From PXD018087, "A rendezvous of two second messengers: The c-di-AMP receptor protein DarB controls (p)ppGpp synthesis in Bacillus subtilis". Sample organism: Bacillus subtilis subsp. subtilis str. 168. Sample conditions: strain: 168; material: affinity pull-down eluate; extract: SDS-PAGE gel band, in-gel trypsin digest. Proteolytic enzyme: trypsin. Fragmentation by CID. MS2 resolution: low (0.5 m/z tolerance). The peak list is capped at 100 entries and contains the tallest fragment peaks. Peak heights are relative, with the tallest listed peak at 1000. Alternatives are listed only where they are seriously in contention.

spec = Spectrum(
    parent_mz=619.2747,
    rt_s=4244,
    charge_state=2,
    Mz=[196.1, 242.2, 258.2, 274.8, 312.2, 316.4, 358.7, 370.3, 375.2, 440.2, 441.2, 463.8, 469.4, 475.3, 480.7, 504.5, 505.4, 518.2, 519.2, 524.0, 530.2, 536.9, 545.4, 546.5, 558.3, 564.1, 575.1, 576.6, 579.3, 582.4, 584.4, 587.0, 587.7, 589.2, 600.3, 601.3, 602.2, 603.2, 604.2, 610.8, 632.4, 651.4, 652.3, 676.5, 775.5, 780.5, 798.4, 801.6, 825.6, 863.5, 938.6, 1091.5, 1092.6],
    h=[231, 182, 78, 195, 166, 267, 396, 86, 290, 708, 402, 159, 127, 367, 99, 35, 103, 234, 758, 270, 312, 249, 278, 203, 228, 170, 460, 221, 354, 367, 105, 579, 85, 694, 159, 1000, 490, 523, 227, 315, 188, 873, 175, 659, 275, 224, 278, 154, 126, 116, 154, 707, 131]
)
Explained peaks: 651.4 is y5, 440.2 is b4, 1091.5 is b9, 375.2 is y3, 798.4 is y6, 242.2 is y2-H2O, 652.3 is y5 13C, 564.1 is y9^2+, 312.2 is b3, 463.8 is y7^2+, 1092.6 is b9 13C, 863.5 is b7, 504.5 is y4
Peptide call: (pyro)-QAEQFM(ox)EDLK - high
PTMs: cyclisation to pyroglutamate on the N-terminus and oxidation on M6
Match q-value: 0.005
Organism: Bacillus subtilis
Order taken from the database: A2-E3, D8-L9